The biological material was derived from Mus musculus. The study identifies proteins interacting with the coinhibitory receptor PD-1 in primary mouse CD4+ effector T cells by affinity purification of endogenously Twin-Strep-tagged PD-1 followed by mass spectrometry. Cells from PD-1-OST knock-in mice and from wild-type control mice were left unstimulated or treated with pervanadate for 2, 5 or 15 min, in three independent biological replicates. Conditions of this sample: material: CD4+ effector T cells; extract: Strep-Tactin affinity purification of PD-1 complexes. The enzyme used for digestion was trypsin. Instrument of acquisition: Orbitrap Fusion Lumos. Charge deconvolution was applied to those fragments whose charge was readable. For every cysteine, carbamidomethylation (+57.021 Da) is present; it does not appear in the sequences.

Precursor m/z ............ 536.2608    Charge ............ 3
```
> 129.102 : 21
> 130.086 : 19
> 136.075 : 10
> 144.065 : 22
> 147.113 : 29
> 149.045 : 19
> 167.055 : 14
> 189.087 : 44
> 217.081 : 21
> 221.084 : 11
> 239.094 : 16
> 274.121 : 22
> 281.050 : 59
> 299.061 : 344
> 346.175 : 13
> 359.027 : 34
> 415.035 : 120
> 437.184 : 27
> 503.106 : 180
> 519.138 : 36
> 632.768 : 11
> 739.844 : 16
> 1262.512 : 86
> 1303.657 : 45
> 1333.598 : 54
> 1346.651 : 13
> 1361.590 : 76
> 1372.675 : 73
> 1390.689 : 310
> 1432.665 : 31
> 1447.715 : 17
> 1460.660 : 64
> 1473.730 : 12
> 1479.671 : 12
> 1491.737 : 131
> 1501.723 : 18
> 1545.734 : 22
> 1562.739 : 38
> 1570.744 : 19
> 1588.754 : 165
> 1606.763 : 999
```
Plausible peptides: no peptide assigned